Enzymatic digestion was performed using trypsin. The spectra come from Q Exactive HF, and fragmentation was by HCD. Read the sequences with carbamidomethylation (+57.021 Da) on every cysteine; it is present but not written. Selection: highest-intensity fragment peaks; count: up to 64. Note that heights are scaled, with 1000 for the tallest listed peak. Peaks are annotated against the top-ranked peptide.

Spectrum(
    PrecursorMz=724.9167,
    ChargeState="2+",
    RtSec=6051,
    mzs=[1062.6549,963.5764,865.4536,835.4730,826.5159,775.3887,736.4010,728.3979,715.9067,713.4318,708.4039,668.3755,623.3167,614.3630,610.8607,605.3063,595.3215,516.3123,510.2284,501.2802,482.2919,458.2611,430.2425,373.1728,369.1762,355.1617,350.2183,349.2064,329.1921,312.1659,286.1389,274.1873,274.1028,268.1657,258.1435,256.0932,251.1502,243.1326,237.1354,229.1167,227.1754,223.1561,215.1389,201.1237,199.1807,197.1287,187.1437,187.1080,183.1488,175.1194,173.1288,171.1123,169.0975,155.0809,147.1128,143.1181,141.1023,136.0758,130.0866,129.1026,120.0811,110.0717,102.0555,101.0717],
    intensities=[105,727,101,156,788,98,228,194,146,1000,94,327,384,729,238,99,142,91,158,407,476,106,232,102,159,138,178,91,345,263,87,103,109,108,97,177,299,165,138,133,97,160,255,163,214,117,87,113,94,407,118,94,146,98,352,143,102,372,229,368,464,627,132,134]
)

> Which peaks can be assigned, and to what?
* 110.0717 = Imm-H
* 155.0809 = internal PG
* 175.1194 = y1
* 201.1237 = a2
* 223.1561 = internal HL-CO
* 229.1167 = b2
* 237.1354 = internal VH
* 251.1502 = internal HL
* 256.0932 = internal N[Deamidated]GT-H2O
* 258.1435 = a3
* 274.1028 = internal N[Deamidated]GT
* 286.1389 = b3
* 312.1659 = y3-NH3
* 329.1921 = y3
* 350.2183 = internal VHL
* 369.1762 = b4-H2O
* 373.1728 = internal N[Deamidated]GTV
* 430.2425 = y4
* 482.2919 = y9^2
* 501.2802 = y5
* 595.3215 = a6
* 605.3063 = b6-H2O
* 610.8607 = y12^2
* 614.3630 = y6
* 623.3167 = b6
* 668.3755 = y13^2
* 708.4039 = a7
* 713.4318 = y7
* 715.9067 = precursor-H2O^2
* 736.4010 = b7
* 826.5159 = y8
* 835.4730 = b8
* 963.5764 = y9
* 1062.6549 = y10

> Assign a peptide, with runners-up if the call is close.
LN[Deamidated]GTVHLVIATPGR
Conf.: 0.99

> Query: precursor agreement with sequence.
Against the calculated m/z of 724.9146, the error is +2.9 ppm.

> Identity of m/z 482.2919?
m/z 482.2919 = y9^2; the last 9 residues (HLVIATPGR), charge 2+.